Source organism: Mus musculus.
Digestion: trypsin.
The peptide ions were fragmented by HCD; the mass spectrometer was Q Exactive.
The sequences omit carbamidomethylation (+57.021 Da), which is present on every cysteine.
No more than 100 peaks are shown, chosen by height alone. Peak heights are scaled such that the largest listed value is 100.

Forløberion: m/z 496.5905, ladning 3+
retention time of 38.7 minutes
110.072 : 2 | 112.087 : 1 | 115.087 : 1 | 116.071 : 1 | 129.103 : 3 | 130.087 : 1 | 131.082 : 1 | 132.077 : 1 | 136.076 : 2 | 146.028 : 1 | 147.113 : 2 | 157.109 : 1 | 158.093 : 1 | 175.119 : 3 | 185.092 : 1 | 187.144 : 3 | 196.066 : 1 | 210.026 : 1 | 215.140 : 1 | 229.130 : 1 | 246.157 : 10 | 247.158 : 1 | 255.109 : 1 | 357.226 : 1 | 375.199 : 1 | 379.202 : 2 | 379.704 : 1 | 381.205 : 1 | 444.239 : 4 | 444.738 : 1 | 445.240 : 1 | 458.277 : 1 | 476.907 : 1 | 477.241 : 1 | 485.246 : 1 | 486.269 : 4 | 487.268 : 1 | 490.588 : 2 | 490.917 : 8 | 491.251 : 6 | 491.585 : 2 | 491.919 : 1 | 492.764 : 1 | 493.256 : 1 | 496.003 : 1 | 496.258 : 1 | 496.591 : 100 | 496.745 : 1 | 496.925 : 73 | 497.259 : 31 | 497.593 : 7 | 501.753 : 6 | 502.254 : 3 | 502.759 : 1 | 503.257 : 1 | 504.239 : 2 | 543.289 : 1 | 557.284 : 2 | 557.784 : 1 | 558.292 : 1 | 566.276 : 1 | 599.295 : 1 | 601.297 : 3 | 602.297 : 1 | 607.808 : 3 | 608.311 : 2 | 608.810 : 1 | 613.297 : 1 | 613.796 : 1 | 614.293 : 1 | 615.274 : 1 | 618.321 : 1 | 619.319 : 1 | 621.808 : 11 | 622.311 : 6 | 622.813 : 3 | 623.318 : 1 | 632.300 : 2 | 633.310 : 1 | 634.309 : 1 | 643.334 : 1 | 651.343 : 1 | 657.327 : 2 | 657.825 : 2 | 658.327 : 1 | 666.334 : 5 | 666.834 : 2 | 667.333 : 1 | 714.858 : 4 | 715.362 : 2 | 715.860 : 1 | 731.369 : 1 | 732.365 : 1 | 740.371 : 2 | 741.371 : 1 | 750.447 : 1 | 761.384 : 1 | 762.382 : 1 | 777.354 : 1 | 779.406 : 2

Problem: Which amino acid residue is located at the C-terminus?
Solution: It is arginine (R).

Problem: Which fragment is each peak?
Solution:
- 175.119: y1
- 246.157: y2
- 375.199: y3
- 504.239: y4
- 632.300: y5
- 731.369: y6
- 444.239: y7^2
- 501.753: y8^2
- 566.276: y9^2
- 666.334: y11^2
- 357.226: b3
- 486.269: b4
- 601.297: b5
- 379.202: b6^2
- 492.764: b8^2
- 557.284: b9^2
- 621.808: b10^2
- 657.327: b11^2
- 157.109: y1-H2O
- 158.093: y1-NH3
- 229.130: y2-NH3
- 615.274: y5-NH3
- 740.371: b6-NH3
- 613.297: b10-NH3^2
- 490.588: p-H2O^3
- 490.917: p-NH3^3
- 496.591: p^3
- 112.087: imm R-NH3
- 247.158: y2 M+1
- 379.704: b6^2 M+1
- 444.738: y7^2 M+1
- 445.240: y7^2 M+2
- 487.268: b4 M+1
- 491.251: p-NH3^3 M+1
- 491.585: p-NH3^3 M+2
- 491.919: p-NH3^3 M+3
- 496.925: p^3 M+1
- 497.259: p^3 M+2
- 497.593: p^3 M+3
- 502.254: y8^2 M+1
- 502.759: y8^2 M+2
- 503.257: y8^2 M+3
- 557.784: b9^2 M+1
- 602.297: b5 M+1
- 613.796: b10-NH3^2 M+1
- 614.293: b10-NH3^2 M+2
- 622.311: b10^2 M+1
- 622.813: b10^2 M+2
- 623.318: b10^2 M+3
- 657.825: b11^2 M+1
- 658.327: b11^2 M+2
- 666.834: y11^2 M+1
- 667.333: y11^2 M+2
- 741.371: b6-NH3 M+1

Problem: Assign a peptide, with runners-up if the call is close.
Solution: RSIEDRVQEEAR (confidence 99%)

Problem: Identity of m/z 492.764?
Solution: The peak at m/z 492.764 is assigned to b8^2, which represents the first 8 residues (RSIEDRVQ), charge 2+.

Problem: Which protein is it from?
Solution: Cytochrome P450 2C37 (Cyp2c37, P56654), residues 139 to 150; it is shared, with other genes numbering 3.

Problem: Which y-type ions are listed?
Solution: y1, y2, y3, y4, y5, y6, y7, y8, y9 and y11.

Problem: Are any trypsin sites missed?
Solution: 2 left uncut: after R1 and R6.